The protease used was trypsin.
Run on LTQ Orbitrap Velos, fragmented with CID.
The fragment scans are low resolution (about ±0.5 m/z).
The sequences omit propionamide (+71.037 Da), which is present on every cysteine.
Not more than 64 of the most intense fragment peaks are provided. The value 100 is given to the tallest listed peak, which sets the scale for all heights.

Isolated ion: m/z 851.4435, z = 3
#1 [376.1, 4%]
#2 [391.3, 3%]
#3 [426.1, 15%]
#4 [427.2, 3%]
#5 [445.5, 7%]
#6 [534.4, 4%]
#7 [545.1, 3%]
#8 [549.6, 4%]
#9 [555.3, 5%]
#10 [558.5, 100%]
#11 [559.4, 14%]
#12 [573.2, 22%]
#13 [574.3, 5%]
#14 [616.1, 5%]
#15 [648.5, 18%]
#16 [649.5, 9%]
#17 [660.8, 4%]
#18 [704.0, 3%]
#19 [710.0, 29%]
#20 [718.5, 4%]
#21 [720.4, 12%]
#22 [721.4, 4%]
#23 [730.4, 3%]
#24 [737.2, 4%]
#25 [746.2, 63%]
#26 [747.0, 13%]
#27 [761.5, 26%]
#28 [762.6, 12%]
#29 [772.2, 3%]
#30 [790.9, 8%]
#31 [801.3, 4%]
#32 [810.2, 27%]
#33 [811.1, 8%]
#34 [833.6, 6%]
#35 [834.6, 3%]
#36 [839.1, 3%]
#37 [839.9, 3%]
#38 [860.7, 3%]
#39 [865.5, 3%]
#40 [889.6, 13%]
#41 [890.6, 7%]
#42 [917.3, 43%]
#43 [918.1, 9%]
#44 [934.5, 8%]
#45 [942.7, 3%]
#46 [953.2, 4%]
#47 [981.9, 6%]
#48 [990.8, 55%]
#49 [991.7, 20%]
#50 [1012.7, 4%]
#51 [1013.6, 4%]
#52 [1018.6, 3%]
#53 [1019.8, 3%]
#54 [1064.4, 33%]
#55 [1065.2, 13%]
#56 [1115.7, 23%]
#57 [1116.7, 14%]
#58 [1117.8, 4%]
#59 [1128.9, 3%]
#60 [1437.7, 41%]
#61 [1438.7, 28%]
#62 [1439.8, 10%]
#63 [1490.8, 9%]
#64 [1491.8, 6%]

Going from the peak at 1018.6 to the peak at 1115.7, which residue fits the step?
It works out to 97.1, which fits proline (P) (residue mass 97.1).

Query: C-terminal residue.
Arginine (R).

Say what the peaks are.
426.1 = b(5), 427.2 = b(5) isotope, 445.5 = y(7)^2+, 534.4 = y(4), 555.3 = b(6)-H2O, 558.5 = y(9)^2+, 573.2 = b(6), 574.3 = b(6) isotope, 648.5 = y(5), 649.5 = y(5) isotope, 710.0 = y(17)^3+, 720.4 = b(7), 721.4 = b(7) isotope, 746.2 = y(12)^2+, 761.5 = y(6), 762.6 = y(6) isotope, 790.9 = y(20)^3+, 810.2 = y(13)^2+, 860.7 = y(14)^2+, 889.6 = y(7), 890.6 = y(7) isotope, 917.3 = y(15)^2+, 934.5 = b(9), 953.2 = b(17)^2+, 990.8 = y(16)^2+, 1018.6 = y(8), 1064.4 = y(17)^2+, 1115.7 = y(9), 1116.7 = y(9) isotope, 1128.9 = y(18)^2+, 1437.7 = b(13), 1438.7 = b(13) isotope, 1490.8 = y(12), 1491.8 = y(12) isotope

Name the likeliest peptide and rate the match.
[Gln->pyro-Glu]-QAGGEFFLTKPYDPEKLNFVLR
Conf.: 99%